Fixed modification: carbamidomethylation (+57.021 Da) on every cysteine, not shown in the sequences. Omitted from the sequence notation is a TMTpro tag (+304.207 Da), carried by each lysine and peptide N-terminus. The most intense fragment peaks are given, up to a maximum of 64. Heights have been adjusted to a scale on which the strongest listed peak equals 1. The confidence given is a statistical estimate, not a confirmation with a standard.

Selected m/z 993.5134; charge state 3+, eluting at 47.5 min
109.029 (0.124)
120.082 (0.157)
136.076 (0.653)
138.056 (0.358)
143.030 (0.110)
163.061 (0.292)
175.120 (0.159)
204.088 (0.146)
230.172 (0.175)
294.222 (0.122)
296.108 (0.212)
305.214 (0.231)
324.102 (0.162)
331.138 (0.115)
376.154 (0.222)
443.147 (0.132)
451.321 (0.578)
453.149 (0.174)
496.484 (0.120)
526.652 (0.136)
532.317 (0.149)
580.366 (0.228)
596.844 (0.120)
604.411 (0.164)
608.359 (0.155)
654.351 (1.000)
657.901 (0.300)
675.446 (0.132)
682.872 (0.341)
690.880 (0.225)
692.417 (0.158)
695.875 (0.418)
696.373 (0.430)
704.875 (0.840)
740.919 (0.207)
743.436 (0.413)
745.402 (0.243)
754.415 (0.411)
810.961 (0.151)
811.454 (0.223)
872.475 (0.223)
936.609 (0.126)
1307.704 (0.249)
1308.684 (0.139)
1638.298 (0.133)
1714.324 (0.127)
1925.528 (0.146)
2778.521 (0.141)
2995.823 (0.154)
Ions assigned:
120.082  Imm-F
136.076  Imm-Y
296.108  internal-YC-CO
305.214  whole tag
324.102  internal-YC
451.321  y1
453.149  internal-CYE
532.317  b6^2+
580.366  y2
596.844  b7^2+
654.351  b8^2+
695.875  b9-H2O^2+
696.373  b9-NH3^2+
704.875  b9^2+
743.436  y3
745.402  b10-H2O^2+
754.415  b10^2+
810.961  b11^2+
872.475  y4
1307.704  b8
Assignment: RFNIVEEDTVLYCYEYEK (high, 99%)
PTMs: only the fixed ones
Calculated monoisotopic mass: 2977.5029 Da
Precursor mass error: +5.2 ppm
Share of listed intensity explained: 58%
Bonds covered: 10 of 17
Protein: Connector enhancer of kinase suppressor of ras 2 (Cnksr2, Q80YA9)
Species: Mus musculus
Measured neutral mass: 2977.518 Da

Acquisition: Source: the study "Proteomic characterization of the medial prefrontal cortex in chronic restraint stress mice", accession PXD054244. Sample: Mus musculus. Recorded for this sample: material: medial prefrontal cortex. The digesting enzyme was trypsin. The instrument in this experiment was Orbitrap Fusion Lumos.